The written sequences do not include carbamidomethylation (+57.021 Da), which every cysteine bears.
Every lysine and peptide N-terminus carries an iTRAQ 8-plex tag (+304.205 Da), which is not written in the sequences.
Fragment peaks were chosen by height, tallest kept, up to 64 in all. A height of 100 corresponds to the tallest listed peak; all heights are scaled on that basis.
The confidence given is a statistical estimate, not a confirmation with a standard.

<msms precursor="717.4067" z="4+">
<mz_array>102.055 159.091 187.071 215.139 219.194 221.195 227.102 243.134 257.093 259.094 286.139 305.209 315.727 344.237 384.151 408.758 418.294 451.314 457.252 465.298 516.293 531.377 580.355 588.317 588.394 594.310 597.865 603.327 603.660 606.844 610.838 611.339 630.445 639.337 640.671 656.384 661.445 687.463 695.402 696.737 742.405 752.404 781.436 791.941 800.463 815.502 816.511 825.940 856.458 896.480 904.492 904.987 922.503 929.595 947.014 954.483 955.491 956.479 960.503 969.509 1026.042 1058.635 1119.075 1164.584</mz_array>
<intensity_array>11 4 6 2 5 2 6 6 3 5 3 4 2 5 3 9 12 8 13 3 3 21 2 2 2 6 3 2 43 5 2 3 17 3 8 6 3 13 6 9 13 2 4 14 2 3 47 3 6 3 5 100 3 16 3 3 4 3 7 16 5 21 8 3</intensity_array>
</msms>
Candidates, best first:
#1 LLVGEIEPQ(+0.98)VGDVWKHPNAR (very high, 98%)
Modifications: deamidation on Q9
Precursor error: +0.5 ppm
Intensity explained: 77%
Backbone bonds with an ion: 14 of 19
Protein: ABC transporter domain-containing protein (PHATRDRAFT_27838, B7G0T6)
Position in protein: 701-720
Fragment assignments: y(13)(2+) 904.987, b(5) 816.511, y(13)(3+) 603.660, b(7) 1058.635, b(2) 531.377, b(3) 630.445, b(6) 929.595, y(14)(2+) 969.509, y(11)(2+) 791.941, y(4) 457.252, y(10)(2+) 742.405, b(4) 687.463, b(1) 418.294, Imm-E 102.055, y(17)(2+) 1119.075, y(14)-H2O(2+) 960.503, y(12)(2+) 856.458, int. EI 243.134, y(8)(2+) 656.384, y(5) 594.310, int. EP 227.102, int. GE 187.071, y(15)(2+) 1026.042, y(7)(2+) 606.844, intact tag 305.209, Imm-W 159.091, int. VGE 286.139, y(13)-NH3(2+) 896.480, int. EI-CO 215.139

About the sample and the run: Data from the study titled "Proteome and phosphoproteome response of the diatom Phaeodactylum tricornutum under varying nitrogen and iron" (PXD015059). In terms of species, the sample is from Phaeodactylum tricornutum. Conditions of this sample: material: cells. Proteolysis: trypsin. Analysis was carried out on LTQ Orbitrap Velos.